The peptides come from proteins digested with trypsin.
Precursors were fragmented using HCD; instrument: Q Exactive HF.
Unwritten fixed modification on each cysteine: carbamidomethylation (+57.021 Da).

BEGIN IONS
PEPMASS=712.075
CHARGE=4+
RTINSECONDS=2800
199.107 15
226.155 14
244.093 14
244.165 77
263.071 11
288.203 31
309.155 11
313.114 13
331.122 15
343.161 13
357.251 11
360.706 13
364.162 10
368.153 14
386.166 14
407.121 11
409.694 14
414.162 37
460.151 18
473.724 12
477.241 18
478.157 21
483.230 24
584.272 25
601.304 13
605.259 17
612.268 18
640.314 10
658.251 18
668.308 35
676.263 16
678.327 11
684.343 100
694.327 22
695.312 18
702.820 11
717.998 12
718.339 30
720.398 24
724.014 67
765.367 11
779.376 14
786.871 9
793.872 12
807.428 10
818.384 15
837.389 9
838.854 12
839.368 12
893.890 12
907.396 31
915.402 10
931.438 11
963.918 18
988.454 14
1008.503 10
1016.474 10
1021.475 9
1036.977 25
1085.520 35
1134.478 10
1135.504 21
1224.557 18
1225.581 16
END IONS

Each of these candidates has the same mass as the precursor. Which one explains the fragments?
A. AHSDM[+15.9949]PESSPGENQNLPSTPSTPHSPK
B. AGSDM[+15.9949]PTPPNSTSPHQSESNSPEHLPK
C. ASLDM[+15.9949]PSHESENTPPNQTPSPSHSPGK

Result: B, AGSDM[+15.9949]PTPPNSTSPHQSESNSPEHLPK. Totals of matched b and y ions: 1 for A, 16 for B and 1 for C.

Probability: 99%
Matched peaks: 244.165 y2; 357.251 y3; 720.398 y6; 360.706 y6^2; 807.428 y7; 1008.503 y9; 1224.557 y11; 793.872 y14^2; 837.389 y15^2; 931.438 y17^2; 988.454 y18^2; 1036.977 y19^2; 1085.520 y20^2; 724.014 y20^3; 331.122 b4; 478.157 b5; 676.263 b7; 226.155 y2-H2O; 668.308 y12-NH3^2; 313.114 b4-H2O; 414.162 b5-CH4SO; 460.151 b5-H2O; 658.251 b7-H2O; 309.155 PPN internal; 364.162 PEH internal; 386.166 SNSP internal; 407.121 GSDM[+15.9949] internal; 477.241 PEHL internal